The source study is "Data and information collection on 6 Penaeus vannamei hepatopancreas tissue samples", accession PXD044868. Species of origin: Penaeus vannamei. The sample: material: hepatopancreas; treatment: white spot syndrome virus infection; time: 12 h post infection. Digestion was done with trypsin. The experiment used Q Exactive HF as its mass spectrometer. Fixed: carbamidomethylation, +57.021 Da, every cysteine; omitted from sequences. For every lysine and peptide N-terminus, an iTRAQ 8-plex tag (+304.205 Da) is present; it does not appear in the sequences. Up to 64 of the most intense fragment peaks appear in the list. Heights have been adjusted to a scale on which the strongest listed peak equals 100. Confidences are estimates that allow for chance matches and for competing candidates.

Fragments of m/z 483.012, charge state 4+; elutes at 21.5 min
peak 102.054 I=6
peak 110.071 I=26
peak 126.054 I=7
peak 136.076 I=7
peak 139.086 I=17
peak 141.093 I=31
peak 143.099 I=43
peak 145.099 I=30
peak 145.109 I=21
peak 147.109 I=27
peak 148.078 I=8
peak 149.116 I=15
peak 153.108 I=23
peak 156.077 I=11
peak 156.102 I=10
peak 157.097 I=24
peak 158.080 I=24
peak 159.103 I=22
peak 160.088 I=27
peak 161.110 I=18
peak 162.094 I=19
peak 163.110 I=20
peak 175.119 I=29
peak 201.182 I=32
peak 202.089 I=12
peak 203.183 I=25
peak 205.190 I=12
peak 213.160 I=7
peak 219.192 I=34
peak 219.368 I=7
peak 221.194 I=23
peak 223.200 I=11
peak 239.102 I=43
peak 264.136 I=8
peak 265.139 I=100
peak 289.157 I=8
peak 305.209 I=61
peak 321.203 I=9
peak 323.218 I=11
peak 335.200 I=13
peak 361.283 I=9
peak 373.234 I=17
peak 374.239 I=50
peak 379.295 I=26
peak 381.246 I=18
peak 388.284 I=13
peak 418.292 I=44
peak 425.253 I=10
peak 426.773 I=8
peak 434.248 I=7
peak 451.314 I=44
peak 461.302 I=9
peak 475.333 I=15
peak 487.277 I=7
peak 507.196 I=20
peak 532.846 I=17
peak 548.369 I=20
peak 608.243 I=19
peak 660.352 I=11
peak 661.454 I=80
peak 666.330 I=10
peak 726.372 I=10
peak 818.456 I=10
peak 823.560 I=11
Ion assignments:
102.05	Imm-E
175.12	y1
305.21	whole tag
418.29	b1
475.33	b3²⁺
507.20	y4
532.85	b4²⁺
608.24	y5
Rank 1: IVKDEQTGCDR (prob. 90%)
Modified residues: only the fixed ones | Monoisotopic mass: 1928.0247 Da | Share of listed intensity explained: 15% | Bonds covered: 6 of 10 | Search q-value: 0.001 | Protein: Pacifastin light chain (C7M84_012148, A0A423SZH0) | Location: 1216-1226 | Protein's organism: Penaeus vannamei